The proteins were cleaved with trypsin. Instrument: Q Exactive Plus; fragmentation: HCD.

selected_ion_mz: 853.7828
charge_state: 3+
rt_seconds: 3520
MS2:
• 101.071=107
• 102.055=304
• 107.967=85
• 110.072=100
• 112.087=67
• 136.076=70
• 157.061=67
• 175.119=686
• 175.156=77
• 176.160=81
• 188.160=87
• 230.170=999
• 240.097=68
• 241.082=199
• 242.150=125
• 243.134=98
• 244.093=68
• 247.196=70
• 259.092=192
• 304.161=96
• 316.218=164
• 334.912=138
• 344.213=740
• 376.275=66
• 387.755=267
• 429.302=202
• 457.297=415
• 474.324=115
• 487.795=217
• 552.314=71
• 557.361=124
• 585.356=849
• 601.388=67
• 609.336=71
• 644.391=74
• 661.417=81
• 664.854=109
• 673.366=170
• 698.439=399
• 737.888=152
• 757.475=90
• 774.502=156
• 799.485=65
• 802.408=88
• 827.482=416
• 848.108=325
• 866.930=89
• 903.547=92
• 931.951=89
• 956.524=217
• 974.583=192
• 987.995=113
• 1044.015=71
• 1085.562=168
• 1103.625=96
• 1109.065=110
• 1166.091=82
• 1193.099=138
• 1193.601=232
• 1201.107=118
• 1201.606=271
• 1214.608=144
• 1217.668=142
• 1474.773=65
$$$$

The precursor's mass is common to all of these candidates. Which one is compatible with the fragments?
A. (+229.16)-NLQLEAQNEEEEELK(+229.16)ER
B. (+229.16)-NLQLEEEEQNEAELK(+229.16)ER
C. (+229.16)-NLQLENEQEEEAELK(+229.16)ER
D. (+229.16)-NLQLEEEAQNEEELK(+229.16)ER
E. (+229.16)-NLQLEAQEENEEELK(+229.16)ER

Option B. Ion types: b and y; matched: 14 for A, 26 for B, 18 for C, 19 for D and 14 for E.

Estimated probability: 0.99
Interpreted peaks:
- 175.119: y1
- 304.161: y2
- 661.417: y3
- 774.502: y4
- 387.755: y4 2+
- 903.547: y5
- 974.583: y6
- 487.795: y6 2+
- 1103.625: y7
- 552.314: y7 2+
- 1217.668: y8
- 609.336: y8 2+
- 673.366: y9 2+
- 1474.773: y10
- 737.888: y10 2+
- 802.408: y11 2+
- 866.930: y12 2+
- 987.995: y14 2+
- 344.213: b1
- 457.297: b2
- 585.356: b3
- 698.439: b4
- 827.482: b5
- 956.524: b6
- 1085.562: b7
- 1214.608: b8
- 644.391: y3-NH3
- 757.475: y4-NH3
- 664.854: y9-NH3 2+
- 316.218: a1
- 429.302: a2
- 557.361: a3
- 799.485: a5
- 848.108: p-NH3 3+
- 241.082: EE-H2O internal
- 242.150: LQ internal
- 243.134: LE internal
- 244.093: NE internal
- 259.092: EE internal
- 101.071: imm Q
- 102.055: imm E
- 112.087: imm R-NH3
- 230.170: whole tag